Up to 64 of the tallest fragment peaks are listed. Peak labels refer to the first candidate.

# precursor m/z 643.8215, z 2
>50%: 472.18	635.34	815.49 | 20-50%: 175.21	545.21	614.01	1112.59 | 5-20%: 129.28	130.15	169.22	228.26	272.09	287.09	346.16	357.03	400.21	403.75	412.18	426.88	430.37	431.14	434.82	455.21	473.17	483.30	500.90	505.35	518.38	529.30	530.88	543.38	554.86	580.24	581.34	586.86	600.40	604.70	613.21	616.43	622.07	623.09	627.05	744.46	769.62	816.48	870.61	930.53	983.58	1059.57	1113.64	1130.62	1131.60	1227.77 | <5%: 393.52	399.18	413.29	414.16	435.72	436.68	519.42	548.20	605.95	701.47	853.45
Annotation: {"b4": 472.18, "y7": 815.49, "y1": 175.21, "b10": 1112.59, "b4 13C": 473.17, "y7 13C": 816.48, "y4": 518.38, "y3-NH3": 400.21, "y10": 1130.62, "b5": 543.38, "a1": 129.28, "b8": 870.61, "y8": 930.53, "b9": 983.58, "y6": 744.46, "b2": 228.26, "b4-NH3": 455.21, "y9": 1059.57, "y4 13C": 519.42, "b8-NH3": 853.45}
Top hit: RAEDAPETIER - 99%
Mods: none
Monoisotopic mass: 1285.6262 Da
Mass error: +1.7 ppm
Share of listed intensity explained: 47%
Bonds covered: 9 of 10
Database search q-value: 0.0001
Species: Methylorubrum extorquens
Order not shown by the fragments: P6-E7

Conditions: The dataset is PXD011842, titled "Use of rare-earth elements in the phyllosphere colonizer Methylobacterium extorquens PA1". The biological source of the sample is Methylorubrum extorquens PA1. Experimental condition: strain: PA1; material: bacterial cells; setting: in planta (Arabidopsis thaliana phyllosphere). The protein sample was treated with trypsin for digestion. The spectra come from Orbitrap Fusion, and fragmentation was by HCD. MS2 resolution: low (0.5 m/z tolerance).